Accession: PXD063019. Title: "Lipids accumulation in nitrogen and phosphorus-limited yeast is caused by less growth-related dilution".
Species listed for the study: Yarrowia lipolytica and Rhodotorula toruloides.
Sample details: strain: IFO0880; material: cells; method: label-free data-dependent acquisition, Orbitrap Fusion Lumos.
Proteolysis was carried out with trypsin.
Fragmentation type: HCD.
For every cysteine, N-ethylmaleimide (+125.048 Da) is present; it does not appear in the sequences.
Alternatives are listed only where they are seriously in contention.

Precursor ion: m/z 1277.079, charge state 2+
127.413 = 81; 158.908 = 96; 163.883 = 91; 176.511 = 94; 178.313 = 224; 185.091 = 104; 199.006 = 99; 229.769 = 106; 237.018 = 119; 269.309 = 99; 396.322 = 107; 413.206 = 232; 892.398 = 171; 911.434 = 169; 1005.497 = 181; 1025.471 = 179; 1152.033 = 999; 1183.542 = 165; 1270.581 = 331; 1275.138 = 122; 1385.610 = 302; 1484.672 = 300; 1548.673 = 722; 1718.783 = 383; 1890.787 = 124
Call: YSPSVETAGIYDSSANLNQM(+15.99)AYR - highly likely, 90%
Mods: oxidation on M20; Formula: C109H165N29O40S; Intensity explained: 72%; Cleavages seen: 9 of 22; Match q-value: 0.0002
Fragment assignments: 911.434 is y7; 1025.471 is y8; 1183.542 is y10; 1270.581 is y11; 1385.610 is y12; 1548.673 is y13; 1718.783 is y15; 1152.033 is y21 2+; 892.398 is b9; 1005.497 is b10; 1484.672 is y13-CH4SO; 185.091 is int SP